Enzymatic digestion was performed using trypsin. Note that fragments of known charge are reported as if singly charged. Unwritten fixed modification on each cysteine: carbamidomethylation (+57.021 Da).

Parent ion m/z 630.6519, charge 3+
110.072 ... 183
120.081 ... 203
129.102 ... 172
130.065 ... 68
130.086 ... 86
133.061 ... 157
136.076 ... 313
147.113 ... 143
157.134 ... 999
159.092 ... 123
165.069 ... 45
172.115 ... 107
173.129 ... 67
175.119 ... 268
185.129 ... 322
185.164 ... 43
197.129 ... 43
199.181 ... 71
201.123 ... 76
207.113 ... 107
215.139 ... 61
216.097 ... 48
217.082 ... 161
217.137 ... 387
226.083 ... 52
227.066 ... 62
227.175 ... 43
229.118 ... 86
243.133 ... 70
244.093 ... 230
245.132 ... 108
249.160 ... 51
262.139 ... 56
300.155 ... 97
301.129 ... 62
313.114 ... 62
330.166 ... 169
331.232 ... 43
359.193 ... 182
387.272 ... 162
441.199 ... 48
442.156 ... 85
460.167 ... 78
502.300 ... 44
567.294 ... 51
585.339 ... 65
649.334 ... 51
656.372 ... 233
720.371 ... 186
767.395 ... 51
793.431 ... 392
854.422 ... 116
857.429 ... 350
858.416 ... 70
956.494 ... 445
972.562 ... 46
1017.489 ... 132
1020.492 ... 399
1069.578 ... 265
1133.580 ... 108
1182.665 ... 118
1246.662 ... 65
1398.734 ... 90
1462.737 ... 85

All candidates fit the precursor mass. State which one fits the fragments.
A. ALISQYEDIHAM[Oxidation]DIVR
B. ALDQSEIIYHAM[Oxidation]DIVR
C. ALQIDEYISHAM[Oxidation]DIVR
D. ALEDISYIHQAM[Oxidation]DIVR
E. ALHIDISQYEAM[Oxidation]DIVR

Option B. Ion types: b and y; matched: 8 for A, 14 for B, 8 for C, 7 for D and 7 for E.

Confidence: 0.99
Peaks accounted for:
a2 157.134
y8-CH4SO 956.494
y8 1020.492
y7-CH4SO 793.431
y7 857.429
b2 185.129
imm. Y 136.076
y1 175.119
y9-CH4SO 1069.578
y6-CH4SO 656.372
internal DQ 244.093
y6 720.371
imm. H 110.072
internal SEI 330.166
y3 387.272
internal SE 217.082
y10-CH4SO 1182.665
y9 1133.580
b3 300.155
y12-CH4SO 1398.734
internal LD 229.118
y12 1462.737
internal DQSE 460.167
internal LD-CO 201.123
internal II-CO 199.181
internal EI 243.133
b15++ 858.416
y5-CH4SO 585.339
y10 1246.662
internal YH 301.129
internal EI-CO 215.139
y5 649.334
y9++ 567.294
internal QS 216.097
y4 502.300
internal II 227.175